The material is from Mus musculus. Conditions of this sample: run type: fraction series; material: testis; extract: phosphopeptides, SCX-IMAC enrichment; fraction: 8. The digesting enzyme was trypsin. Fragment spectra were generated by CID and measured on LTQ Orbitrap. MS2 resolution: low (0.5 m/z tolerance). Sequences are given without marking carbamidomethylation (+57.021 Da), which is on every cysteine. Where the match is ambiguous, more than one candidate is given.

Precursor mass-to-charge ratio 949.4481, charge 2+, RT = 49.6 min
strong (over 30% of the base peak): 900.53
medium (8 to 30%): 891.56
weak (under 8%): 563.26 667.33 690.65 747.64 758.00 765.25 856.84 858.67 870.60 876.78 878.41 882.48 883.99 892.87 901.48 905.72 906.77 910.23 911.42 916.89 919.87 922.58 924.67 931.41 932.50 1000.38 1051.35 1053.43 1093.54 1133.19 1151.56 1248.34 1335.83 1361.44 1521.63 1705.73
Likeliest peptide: ARAAS[Phospho]LDGAEEALWTTR - strong
Modified residues: phosphorylation on S5
Formula: C77H125N24O30P
Calculated monoisotopic mass: 1896.8731 Da
Precursor error: +4.5 ppm
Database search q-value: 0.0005
From protein: Long-chain-fatty-acid--CoA ligase ACSBG1 (Acsbg1, Q99PU5)
Protein positions: 66-82
Order not shown by the fragments: A1-L6, G8-R17
Peak identities: 1248.34 y11, 765.25 b7, 667.33 b7-H3PO4, 924.67 b10-H3PO4, 1053.43 b11-H3PO4, 900.53 precursor-H3PO4^2